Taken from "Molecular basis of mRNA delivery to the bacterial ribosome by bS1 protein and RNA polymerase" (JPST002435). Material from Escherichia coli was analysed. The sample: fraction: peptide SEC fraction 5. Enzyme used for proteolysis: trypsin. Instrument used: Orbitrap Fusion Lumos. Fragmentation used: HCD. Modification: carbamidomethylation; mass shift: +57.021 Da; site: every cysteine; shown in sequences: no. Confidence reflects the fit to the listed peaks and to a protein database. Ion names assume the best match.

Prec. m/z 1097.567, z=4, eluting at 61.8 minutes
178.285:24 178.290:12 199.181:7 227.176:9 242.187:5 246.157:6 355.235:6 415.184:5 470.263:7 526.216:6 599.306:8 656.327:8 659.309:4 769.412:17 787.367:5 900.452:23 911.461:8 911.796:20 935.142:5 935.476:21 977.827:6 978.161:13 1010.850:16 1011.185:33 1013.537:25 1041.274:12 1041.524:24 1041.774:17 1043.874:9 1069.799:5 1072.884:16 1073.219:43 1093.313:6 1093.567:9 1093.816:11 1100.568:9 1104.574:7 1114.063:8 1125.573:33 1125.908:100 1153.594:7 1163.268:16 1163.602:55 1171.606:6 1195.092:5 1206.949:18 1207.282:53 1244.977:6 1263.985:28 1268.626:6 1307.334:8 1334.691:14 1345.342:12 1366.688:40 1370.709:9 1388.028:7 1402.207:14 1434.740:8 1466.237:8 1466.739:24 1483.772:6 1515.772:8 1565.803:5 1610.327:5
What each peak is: 199.181: a2+; 227.176: b2+; 246.157: y2+; 355.235: b3+; 415.184: internal-DEGL; 470.263: b4+; 599.306: b5+; 656.327: b6+; 769.412: b7+; 900.452: b8+; 911.461: y24+++; 911.796: y24+++ iso1; 935.142: y25+++; 977.827: y26+++; 978.161: y26+++ iso1; 1010.850: y27+++; 1011.185: y27+++ iso1; 1013.537: b9+; 1043.874: y28+++; 1072.884: y29+++; 1073.219: y29+++ iso1; 1093.313: precursor-NH3++++; 1093.567: precursor-NH3++++ iso1; 1093.816: precursor-NH3++++ iso2; 1100.568: b10+; 1125.573: y31+++; 1125.908: y31+++ iso1; 1153.594: b11-H2O+; 1163.268: y32+++; 1163.602: y32+++ iso1; 1171.606: b11+; 1195.092: y21++; 1206.949: y33+++; 1207.282: y33+++ iso1; 1268.626: y22++; 1334.691: y24-CH4SO++; 1366.688: y24++; 1402.207: y25++; 1466.237: y26++; 1466.739: y26++ iso1; 1483.772: y27-CH4SO++; 1515.772: y27++
Candidate: ILQDEGLMISASVVQAPVFYGHAQM[+15.9949]VNFEALRPLAAEEAR (fairly confident, 90%)
Modifications: oxidation on M25 | Explained intensity: 75% | Cleavages seen: 18 of 39 | Residues whose order the peaks leave open: P17-V18, Y20-E38, A39-R40